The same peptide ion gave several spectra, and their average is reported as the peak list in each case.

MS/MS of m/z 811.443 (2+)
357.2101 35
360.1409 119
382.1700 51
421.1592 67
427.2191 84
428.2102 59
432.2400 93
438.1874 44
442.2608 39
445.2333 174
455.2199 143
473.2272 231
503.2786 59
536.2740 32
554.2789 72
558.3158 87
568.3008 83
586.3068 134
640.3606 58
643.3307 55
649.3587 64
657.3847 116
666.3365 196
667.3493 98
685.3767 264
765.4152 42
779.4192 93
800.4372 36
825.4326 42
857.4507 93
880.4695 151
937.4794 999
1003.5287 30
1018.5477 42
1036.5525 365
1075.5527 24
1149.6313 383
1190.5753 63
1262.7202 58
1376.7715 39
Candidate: GSTGGILVGTLYAGEVK (0.99)
Molecular formula: C72H120N18O24
Peak assignments:
ion	m/z
y(4)	432.2400
y(5)	503.2786
y(6)	666.3365
y(7)	779.4192
y(8)	880.4695
y(9)	937.4794
y(10)	1036.5525
y(11)	1149.6313
y(12)	1262.7202
y(14)	1376.7715
b(5)	360.1409
b(6)	473.2272
b(7)	586.3068
b(8)	685.3767
y(3)-H2O	357.2101
y(10)-H2O	1018.5477
b(6)-H2O	455.2199
b(7)-H2O	568.3008
b(10)-H2O	825.4326
a(6)	445.2333
a(7)	558.3158
a(8)	657.3847
int(YAGE)	421.1592
y(6) isotope	667.3493

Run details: The material is from Zea mays. Fragmentation by CID.